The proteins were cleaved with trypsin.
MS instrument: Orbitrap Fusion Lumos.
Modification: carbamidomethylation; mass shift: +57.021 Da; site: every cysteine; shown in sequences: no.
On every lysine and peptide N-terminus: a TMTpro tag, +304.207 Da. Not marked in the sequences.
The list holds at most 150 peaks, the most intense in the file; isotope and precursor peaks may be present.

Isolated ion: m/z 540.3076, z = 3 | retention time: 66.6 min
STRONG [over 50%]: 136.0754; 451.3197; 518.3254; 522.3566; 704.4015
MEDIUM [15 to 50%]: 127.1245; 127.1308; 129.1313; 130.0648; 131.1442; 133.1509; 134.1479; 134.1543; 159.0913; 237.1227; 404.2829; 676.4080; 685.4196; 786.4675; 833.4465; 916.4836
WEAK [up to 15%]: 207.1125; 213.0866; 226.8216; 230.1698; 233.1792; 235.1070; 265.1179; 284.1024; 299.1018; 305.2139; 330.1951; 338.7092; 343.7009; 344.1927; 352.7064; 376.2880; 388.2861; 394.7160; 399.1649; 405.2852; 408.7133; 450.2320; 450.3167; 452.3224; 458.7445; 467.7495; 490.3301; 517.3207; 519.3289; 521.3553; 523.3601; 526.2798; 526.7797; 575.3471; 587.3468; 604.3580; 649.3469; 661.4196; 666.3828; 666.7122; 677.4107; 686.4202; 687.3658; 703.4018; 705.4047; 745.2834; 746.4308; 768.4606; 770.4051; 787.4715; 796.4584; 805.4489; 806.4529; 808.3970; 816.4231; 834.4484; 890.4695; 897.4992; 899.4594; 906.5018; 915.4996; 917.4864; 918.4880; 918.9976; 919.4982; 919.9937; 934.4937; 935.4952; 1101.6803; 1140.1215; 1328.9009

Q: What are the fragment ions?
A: 127.12 = reporter; 127.13 = reporter; 129.13 = reporter; 131.14 = reporter; 133.15 = reporter; 134.15 = reporter; 134.15 = reporter; 136.08 = imm(Y); 159.09 = imm(W); 207.11 = int(YA-CO); 235.11 = int(YA); 237.12 = int(TY-CO); 265.12 = int(TY); 305.21 = whole tag; 376.29 = a1; 404.28 = b1; 405.29 = b1 13C; 451.32 = y1; 452.32 = y1 13C; 490.33 = a2; 518.33 = b2; 519.33 = b2 13C; 522.36 = y2; 523.36 = y2 13C; 676.41 = a3; 677.41 = a3 13C; 685.42 = y3; 686.42 = y3 13C; 704.40 = b3; 705.40 = b3 13C; 768.46 = y4-H2O; 786.47 = y4; 787.47 = y4 13C; 805.45 = a4; 806.45 = a4 13C; 816.42 = b4-NH3; 833.45 = b4; 834.45 = b4 13C; 897.50 = y5-H2O; 906.50 = a5; 916.48 = b5-H2O; 917.49 = b5-H2O 13C; 918.49 = b5-H2O 13C2; 919.50 = b5-H2O 13C3; 934.49 = b5; 935.50 = b5 13C

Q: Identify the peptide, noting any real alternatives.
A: {"VNWETYAK": "almost certain, 99%"}

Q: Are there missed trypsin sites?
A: None.

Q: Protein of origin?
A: 2-oxoadipate dioxygenase/decarboxylase (Bd2420, Q6MKH3), residues 137 to 144.

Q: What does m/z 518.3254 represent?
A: m/z 518.3254 is labelled b2, which refers to the first 2 residues (VN), charge 1+.